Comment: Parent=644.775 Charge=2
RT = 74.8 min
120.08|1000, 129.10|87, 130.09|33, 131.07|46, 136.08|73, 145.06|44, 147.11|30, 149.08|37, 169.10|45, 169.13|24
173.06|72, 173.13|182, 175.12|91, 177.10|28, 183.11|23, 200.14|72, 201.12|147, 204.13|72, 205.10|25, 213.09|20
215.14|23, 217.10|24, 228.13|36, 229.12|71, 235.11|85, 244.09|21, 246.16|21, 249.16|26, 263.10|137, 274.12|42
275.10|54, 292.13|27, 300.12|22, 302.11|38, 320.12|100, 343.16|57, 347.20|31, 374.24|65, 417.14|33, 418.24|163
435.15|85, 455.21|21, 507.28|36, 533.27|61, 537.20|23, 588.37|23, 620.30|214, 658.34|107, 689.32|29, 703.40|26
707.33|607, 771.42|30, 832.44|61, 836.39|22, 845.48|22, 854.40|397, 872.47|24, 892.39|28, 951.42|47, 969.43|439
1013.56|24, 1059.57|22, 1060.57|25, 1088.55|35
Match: DGFDFSSDATAR
Estimated probability: 0.99
Not ruled out: none close
PTMs: none; Molecular formula: C54H77N15O22; Precursor neutral mass: 1287.535 Da
Peak labels: {"120.08": "F immonium", "145.06": "a2", "173.06": "b2", "175.12": "y1", "177.10": "internal GF-CO", "205.10": "internal GF", "217.10": "internal FS-H2O", "235.11": "internal FS", "246.16": "y2", "263.10": "internal FD", "292.13": "a3", "302.11": "b3-H2O", "320.12": "b3", "347.20": "y3", "417.14": "b4-H2O", "418.24": "y4", "435.15": "b4", "533.27": "y5", "620.30": "y6", "689.32": "y7-H2O", "707.33": "y7", "836.39": "y8-H2O", "854.40": "y8", "951.42": "y9-H2O", "969.43": "y9"}

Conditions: The sample originates from Marchantia polymorpha. The proteins underwent trypsin digestion. Fragment spectra were generated by HCD and measured on Orbitrap Exploris 480.